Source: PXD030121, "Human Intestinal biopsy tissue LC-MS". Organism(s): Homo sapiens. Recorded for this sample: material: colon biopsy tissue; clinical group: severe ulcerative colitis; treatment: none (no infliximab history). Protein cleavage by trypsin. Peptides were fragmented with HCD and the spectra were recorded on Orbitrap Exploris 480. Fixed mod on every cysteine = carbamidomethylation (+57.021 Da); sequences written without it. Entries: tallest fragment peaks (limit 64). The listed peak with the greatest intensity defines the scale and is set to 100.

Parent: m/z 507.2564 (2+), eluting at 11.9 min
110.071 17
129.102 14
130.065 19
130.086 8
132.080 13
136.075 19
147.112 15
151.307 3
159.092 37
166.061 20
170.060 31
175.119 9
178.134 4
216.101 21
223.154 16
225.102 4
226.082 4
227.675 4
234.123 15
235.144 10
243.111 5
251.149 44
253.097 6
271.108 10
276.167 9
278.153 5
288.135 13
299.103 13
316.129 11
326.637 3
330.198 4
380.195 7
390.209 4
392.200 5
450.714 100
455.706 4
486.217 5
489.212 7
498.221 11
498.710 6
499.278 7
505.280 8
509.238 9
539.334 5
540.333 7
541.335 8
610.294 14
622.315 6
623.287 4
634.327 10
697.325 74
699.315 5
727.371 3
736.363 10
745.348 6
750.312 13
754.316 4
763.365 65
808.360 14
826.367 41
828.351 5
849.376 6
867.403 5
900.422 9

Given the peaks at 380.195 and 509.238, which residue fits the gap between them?
The residue matching the gap of 129.043 is glutamate (E), residue mass 129.043.

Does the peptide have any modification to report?
None to report.

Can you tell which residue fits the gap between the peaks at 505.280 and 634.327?
The spacing comes out at 129.047. That corresponds to glutamate (E), residue mass 129.043.

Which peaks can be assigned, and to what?
y1 +K 147.112
y2 +M 278.153
y3 +N 392.200
y4 +I 505.280
y5 +E 634.327
y6 +E 763.365
y7 +H 900.422
y7^2 450.714
b2 +LH 251.149
b3 +E 380.195
b4 +E 509.238
b5 +I 622.315
b6 +N 736.363
b7 +M 867.403
y1-H2O 129.102
y1-NH3 130.086
y6-H2O 745.348
b7-H2O 849.376
a2 223.154
int(EEIN) 486.217
immonium H 110.071

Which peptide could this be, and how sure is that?
LHEEINMK, confident
Looks chimeric with: WESGYNTR (2+), giving y1 175.119, y2 276.167, b2 316.129, y3 390.209, y5 610.294, y6 697.325, y7 826.367